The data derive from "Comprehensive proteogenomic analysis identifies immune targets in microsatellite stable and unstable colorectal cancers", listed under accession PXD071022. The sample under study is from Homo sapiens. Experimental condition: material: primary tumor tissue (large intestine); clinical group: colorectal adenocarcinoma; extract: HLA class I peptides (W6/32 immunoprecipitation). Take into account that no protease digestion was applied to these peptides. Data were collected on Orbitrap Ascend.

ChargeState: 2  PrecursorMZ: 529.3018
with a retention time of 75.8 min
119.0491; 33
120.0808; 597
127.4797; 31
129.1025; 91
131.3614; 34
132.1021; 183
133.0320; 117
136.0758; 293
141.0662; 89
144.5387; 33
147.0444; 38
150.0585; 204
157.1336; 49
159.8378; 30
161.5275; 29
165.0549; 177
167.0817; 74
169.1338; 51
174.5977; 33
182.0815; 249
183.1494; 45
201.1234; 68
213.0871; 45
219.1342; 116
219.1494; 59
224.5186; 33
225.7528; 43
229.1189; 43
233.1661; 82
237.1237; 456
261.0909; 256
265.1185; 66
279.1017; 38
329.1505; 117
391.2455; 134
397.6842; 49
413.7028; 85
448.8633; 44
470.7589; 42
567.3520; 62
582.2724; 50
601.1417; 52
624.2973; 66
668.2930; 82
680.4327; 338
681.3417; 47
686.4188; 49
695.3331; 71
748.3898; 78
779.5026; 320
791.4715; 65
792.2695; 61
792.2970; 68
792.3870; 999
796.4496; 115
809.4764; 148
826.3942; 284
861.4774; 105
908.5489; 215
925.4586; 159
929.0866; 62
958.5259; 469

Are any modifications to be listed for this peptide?
No modifications to list.

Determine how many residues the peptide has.
A total of 9 residues.

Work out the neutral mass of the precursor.
It comes to 1056.589 Da, via (m/z − 1.00728) × 2.

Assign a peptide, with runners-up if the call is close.
VPIKEIVEM, 99%

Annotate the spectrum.
y8 958.5259; b6 680.4327; b7 779.5026; y2-H2O 261.0909; b8 908.5489; y1 150.0585; y7 861.4774; y6 748.3898; b5 567.3520; a2 169.1338; y8-H2O^2 470.7589; y2 279.1017

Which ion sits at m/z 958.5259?
Assignment for m/z 958.5259: y8, i.e. the last 8 residues (PIKEIVEM), charge 1+.

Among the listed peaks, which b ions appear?
b5, b6, b7 and b8.

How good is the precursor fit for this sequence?
Compared with the calculated m/z (529.3017), the error amounts to +0.1 ppm.

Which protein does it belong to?
STE20-like serine/threonine-protein kinase (SLK, Q9H2G2), residues 600 to 608.